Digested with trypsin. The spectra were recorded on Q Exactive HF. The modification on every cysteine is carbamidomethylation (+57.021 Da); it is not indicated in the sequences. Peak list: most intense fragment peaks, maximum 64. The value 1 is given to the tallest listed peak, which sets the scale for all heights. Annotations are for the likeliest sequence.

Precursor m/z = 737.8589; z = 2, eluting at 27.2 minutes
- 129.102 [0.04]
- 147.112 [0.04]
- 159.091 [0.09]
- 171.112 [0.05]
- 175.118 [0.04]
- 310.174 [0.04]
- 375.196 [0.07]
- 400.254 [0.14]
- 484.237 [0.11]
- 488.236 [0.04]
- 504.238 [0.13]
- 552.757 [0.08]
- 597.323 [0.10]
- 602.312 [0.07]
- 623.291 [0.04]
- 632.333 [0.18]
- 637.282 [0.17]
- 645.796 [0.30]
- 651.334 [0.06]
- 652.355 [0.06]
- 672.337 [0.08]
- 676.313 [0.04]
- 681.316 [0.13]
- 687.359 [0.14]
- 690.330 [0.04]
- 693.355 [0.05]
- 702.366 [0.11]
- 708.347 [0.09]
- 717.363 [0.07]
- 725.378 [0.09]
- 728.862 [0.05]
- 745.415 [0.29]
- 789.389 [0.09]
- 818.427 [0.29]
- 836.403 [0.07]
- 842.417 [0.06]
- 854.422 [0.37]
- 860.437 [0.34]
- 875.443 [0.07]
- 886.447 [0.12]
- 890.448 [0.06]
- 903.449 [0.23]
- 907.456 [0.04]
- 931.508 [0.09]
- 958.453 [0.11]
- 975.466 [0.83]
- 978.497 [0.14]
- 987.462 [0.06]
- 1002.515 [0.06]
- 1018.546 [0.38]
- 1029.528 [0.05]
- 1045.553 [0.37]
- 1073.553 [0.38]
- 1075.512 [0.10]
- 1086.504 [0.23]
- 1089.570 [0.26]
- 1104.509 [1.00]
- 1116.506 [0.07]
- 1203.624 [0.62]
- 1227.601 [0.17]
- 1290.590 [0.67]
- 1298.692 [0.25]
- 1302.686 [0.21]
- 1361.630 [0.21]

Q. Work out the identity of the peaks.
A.
| m/z | ion |
|---|---|
| 175.118 | y1 |
| 375.196 | y3 |
| 504.238 | y4 |
| 632.333 | y5 |
| 745.415 | y6 |
| 860.437 | y7 |
| 975.466 | y8 |
| 488.236 | y8(2+) |
| 1104.509 | y9 |
| 552.757 | y9(2+) |
| 1290.590 | y10 |
| 645.796 | y10(2+) |
| 1361.630 | y11 |
| 681.316 | y11(2+) |
| 1086.504 | y9-H2O |
| 637.282 | y10-NH3(2+) |
| 159.091 | Imm-W |

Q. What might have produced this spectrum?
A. LAWEDDLKEAER (0.99)
Looks chimeric with: SKELTTEIDNNIEQISSYK [z=3] - y1 147.112, y2 310.174, y4 484.237, y5 597.323, y6 725.378, b7 789.389, y7 854.422